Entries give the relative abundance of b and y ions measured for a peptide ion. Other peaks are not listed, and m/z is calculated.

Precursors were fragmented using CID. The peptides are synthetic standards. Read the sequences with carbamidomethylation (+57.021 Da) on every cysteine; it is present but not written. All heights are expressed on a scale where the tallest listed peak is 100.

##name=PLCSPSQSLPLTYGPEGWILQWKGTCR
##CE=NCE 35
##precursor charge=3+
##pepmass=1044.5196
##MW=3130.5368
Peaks
1951.948[2.00] y16, 1850.901[2.00] y15, 1687.837[6.00] y14, 1630.816[4.00] y13, 1517.749[3.00] y26(2+), 1501.736[3.00] b14
1479.220[2.00] b26(2+), 1461.207[40.99] y25(2+), 1444.714[7.00] b13, 1404.720[5.00] y11, 1399.205[3.00] b25(2+), 1381.192[50.98] y24(2+)
1348.681[3.00] b24(2+), 1347.699[3.00] y10, 1337.676[100.00] y23(2+), 1320.170[4.00] b23(2+), 1289.150[8.00] y22(2+), 1281.651[3.00] b12
1245.634[9.00] y21(2+), 1181.604[32.01] y20(2+), 1180.603[5.00] b11, 1161.620[7.00] y9, 1138.088[21.00] y19(2+), 1081.546[87.01] y18(2+)
1067.519[1.00] b10, 1048.536[4.00] y8, 1033.020[6.00] y17(2+), 976.478[14.00] y16(2+), 970.466[14.00] b9, 935.452[14.00] y7
925.954[7.00] y15(2+), 857.382[4.00] b8, 844.422[20.00] y14(2+), 815.912[11.00] y13(2+), 807.393[12.00] y6, 770.350[5.00] b7
767.385[2.00] y12(2+), 702.864[5.00] y11(2+), 674.353[2.00] y10(2+), 621.314[5.00] y5, 581.313[2.00] y9(2+), 524.771[2.00] y8(2+)
493.219[8.00] y4, 458.207[6.00] b4, 371.175[5.00] b3
//

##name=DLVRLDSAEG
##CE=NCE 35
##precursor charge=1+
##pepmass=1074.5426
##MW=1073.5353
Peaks
999.511[42.99] b9, 959.516[100.00] y9, 870.468[5.00] b8, 846.432[5.00] y8, 799.431[4.00] b7, 747.363[3.00] y7
712.399[68.99] b6, 597.372[16.00] b5, 484.288[7.00] b4
//

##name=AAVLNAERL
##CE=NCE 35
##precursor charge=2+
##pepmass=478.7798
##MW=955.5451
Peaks
825.458[10.00] b8, 814.478[18.01] y7, 715.410[68.02] y6, 669.357[5.00] b7, 602.326[100.00] y5, 540.314[10.00] b6
488.283[35.01] y4, 469.277[27.00] b5, 443.261[4.00] y8(2+), 417.246[40.99] y3, 413.233[74.02] b8(2+), 407.743[64.99] y7(2+)
358.208[4.00] y6(2+), 355.234[29.00] b4, 288.203[16.00] y2, 242.150[46.00] b3, 143.081[3.00] b2
//

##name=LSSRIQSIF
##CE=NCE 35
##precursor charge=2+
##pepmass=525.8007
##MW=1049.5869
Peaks
937.510[3.90] y8, 885.515[57.13] b8, 850.478[10.39] y7, 772.431[23.38] b7, 685.399[44.17] b6, 607.345[2.60] y5
557.341[7.79] b5, 494.261[11.69] y4, 469.259[7.79] y8(2+), 444.257[9.09] b4, 443.261[100.00] b8(2+), 425.743[28.56] y7(2+)
386.719[14.28] b7(2+), 366.202[9.09] y3, 343.203[3.90] b6(2+), 279.170[7.79] y2, 201.123[11.69] b2, 166.086[10.39] y1
//